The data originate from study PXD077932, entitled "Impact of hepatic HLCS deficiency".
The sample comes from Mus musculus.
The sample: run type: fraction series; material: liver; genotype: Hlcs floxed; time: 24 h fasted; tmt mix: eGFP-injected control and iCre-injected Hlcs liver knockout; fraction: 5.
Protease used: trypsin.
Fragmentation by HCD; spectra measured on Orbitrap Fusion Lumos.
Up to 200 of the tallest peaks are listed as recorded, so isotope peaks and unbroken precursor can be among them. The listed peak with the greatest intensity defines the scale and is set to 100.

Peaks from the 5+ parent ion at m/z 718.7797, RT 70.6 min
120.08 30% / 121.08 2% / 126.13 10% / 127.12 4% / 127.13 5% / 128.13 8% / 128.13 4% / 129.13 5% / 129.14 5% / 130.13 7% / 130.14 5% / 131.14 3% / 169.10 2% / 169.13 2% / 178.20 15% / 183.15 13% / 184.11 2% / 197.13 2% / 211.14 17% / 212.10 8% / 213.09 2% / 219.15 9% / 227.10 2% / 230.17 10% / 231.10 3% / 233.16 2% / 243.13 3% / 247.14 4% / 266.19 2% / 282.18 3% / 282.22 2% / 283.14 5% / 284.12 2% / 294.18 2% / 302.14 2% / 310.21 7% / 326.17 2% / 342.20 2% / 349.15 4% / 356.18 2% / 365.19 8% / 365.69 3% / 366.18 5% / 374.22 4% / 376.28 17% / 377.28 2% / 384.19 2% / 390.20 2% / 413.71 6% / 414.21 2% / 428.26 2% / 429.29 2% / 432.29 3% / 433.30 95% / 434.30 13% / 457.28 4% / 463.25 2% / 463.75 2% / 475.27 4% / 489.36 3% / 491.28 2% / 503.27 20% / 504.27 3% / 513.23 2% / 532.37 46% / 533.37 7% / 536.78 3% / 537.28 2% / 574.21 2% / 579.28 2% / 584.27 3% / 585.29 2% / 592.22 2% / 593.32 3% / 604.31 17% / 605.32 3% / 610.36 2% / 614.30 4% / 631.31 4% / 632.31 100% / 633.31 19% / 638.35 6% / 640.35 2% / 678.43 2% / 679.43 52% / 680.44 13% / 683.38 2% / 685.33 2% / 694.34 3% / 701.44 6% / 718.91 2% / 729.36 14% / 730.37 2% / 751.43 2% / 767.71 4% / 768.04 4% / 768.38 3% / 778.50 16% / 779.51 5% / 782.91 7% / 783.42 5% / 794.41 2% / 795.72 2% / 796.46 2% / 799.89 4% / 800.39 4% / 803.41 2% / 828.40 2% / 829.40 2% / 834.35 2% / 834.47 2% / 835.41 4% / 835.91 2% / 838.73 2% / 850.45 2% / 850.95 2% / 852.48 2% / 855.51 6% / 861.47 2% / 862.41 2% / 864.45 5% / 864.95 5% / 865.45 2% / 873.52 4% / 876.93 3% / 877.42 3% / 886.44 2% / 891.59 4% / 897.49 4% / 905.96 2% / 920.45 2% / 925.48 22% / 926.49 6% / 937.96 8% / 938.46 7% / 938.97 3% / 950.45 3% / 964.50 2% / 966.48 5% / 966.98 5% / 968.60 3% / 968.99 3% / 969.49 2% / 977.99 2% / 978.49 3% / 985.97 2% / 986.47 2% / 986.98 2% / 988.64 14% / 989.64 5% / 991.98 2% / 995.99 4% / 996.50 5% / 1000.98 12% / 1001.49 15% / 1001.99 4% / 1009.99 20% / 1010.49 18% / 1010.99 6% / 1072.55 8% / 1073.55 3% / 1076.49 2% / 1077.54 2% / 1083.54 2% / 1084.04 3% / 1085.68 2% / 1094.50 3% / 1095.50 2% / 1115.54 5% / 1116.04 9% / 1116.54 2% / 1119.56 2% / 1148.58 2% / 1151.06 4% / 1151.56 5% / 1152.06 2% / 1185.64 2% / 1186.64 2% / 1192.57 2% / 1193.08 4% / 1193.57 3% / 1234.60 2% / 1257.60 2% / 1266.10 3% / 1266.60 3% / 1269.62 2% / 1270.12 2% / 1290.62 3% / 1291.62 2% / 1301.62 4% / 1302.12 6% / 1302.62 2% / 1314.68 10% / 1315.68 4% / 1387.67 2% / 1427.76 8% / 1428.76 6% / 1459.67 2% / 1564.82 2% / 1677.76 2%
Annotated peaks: 120.08 [immonium F]; 121.08 [immonium F 13C]; 126.13 [tag reporter]; 127.12 [tag reporter]; 127.13 [tag reporter]; 128.13 [tag reporter]; 128.13 [tag reporter]; 129.13 [tag reporter]; 129.14 [tag reporter]; 130.13 [tag reporter]; 130.14 [tag reporter]; 131.14 [tag reporter]; 169.10 [int AP]; 169.13 [int PV-CO]; 183.15 [int PL-CO]; 184.11 [int PN-CO]; 197.13 [int PV]; 211.14 [int PL]; 212.10 [int PN]; 213.09 [int TE-H2O]; 219.15 [int VF-CO]; 227.10 [int EP]; 230.17 [intact tag]; 231.10 [int TE]; 243.13 [int LE]; 247.14 [int VF]; 282.18 [int APL]; 283.14 [int PNA]; 284.12 [int ATE-H2O]; 294.18 [int PPV]; 302.14 [int ATE]; 310.21 [int PLV]; 374.22 [b2]; 376.28 [y1]; 377.28 [y1 13C]; 384.19 [int PNAT]; 390.20 [int FLE]; 414.21 [int IHY]; 433.30 [y2]; 434.30 [y2 13C]; 457.28 [int PVFL]; 475.27 [a3]; 503.27 [b3]; 504.27 [b3 13C]; 513.23 [int PNATE]; 532.37 [y3]; 533.37 [y3 13C]; 584.27 [int PNATEA]; 604.31 [a4]; 605.32 [a4 13C]; 614.30 [b4-H2O]; 632.31 [b4]; 633.31 [b4 13C]; 679.43 [y4]; 680.44 [y4 13C]; 683.38 [int PPVFLE]; 729.36 [b5]; 730.37 [b5 13C]; 778.50 [y5]; 779.51 [y5 13C]; 782.91 [b12 2+]; 783.42 [b12 2+ 13C]; 864.45 [b13 2+]; 864.95 [b13 2+ 13C]; 865.45 [b13 2+ 13C2]; 891.59 [y6]; 897.49 [a7]; 925.48 [b7]; 926.49 [b7 13C]; 937.96 [b14 2+]; 938.46 [b14 2+ 13C]; 938.97 [b14 2+ 13C2]; 966.48 [b15 2+]; 966.98 [b15 2+ 13C]; 988.64 [y7]; 989.64 [y7 13C]; 1000.98 [b16-H2O 2+]; 1001.49 [b16-H2O 2+ 13C]; 1001.99 [b16-H2O 2+ 13C2]; 1009.99 [b16 2+]; 1010.49 [b16 2+ 13C]; 1010.99 [b16 2+ 13C2]; 1072.55 [b8]; 1073.55 [b8 13C]; 1115.54 [b18 2+]; 1116.04 [b18 2+ 13C]; 1116.54 [b18 2+ 13C2]; 1151.06 [b19 2+]; 1151.56 [b19 2+ 13C]; 1152.06 [b19 2+ 13C2]; 1185.64 [b9]; 1186.64 [b9 13C]; 1192.57 [b20-H2O 2+]; 1193.08 [b20-NH3 2+]; 1193.57 [b20-NH3 2+ 13C]; 1257.60 [b21-NH3 2+]; 1266.10 [b21 2+]; 1266.60 [b21 2+ 13C]; 1301.62 [b22 2+]; 1302.12 [b22 2+ 13C]; 1302.62 [b22 2+ 13C2]; 1314.68 [b10]; 1315.68 [b10 13C]; 1427.76 [b11]; 1428.76 [b11 13C]; 1564.82 [b12]
Proposed peptides:
* [TMT6plex]-GSEEPPVFLEIHYM[Oxidation]GSPNATEAPLVFVGK[TMT6plex] (99%)
Modifications: a TMT 6/10/11-plex tag on the N-terminus, oxidation on M14 and a TMT 6/10/11-plex tag on K29
Calculated monoisotopic mass: 3588.8580 Da
Error: +1.1 ppm
Intensity explained: 79%
Protein: Cytosol aminopeptidase (Lap3, Q9CPY7)
Position in protein: 254-282
Measured neutral mass: 3588.862 Da
Likely co-fragmented peptide: [TMT6plex]-AIVTTASLVPEVESVASEC[Carbamidomethyl]PDLK[TMT6plex], charge 4, m/z 719.15; its peaks: 489.36 [y2]; 701.44 [y4]; 861.47 [y5]; 873.52 [b7]; 1077.54 [y7]; 1085.68 [b9]; 1148.58 [y8]